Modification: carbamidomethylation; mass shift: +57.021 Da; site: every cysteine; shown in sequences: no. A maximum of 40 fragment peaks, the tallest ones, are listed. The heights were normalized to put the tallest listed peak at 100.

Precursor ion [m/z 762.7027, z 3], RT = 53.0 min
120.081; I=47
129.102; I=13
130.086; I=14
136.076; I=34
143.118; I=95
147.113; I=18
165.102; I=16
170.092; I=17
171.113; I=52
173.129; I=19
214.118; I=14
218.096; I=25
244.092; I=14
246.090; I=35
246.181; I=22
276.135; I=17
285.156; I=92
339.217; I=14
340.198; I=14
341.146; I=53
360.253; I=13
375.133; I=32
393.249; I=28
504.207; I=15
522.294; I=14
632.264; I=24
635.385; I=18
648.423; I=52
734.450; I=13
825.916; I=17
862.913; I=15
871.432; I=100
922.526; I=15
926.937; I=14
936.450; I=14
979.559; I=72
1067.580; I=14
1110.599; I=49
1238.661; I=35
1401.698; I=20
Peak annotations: 734.450: y(6) | 922.526: y(8) +ST | 979.559: y(9) +G | 1110.599: y(10) +M | 1238.661: y(11) +Q | 1401.698: y(12) +Y | 871.432: y(15)²⁺ +PDQ | 171.113: b(2) +AV | 285.156: b(3) +N | 862.913: y(15)-NH3²⁺ | 926.937: y(16)-H2O²⁺ | 143.118: a(2) | 214.118: int(VN) | 218.096: int(NM-CO) | 244.092: int(DQ) | 246.090: int(NM) | 341.146: int(PDQ) | 375.133: int(NME) | 504.207: int(PDQY) | 632.264: int(PDQYQ) | 120.081: imm(F) | 136.076: imm(Y)
Hits:
  AVNMEPDQYQMGSTKVFVKN | 90%
Chemical formula: C99H156N26O32S2; Precursor mass error: +1.8 ppm; Intensity explained: 72%; Protein match: Unconventional myosin-If (MYO1F, O00160); Residues: 659-678; Precursor neutral mass: 2285.086 Da; Order not shown by the fragments: A1-V2, M4-E5, P6-Q8, S13-T14, K15-N20

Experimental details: The sample analysed here came from Homo sapiens. Sample conditions: extract: diGly (K-epsilon-GG) ubiquitin remnant enrichment; method: triplex SILAC (light/medium/heavy), basic reversed-phase fractionation, Q Exactive; silac mix: light DMSO, medium lenalidomide 1 uM, heavy lenalidomide 10 uM; fraction: 5. Fragmentation method: HCD.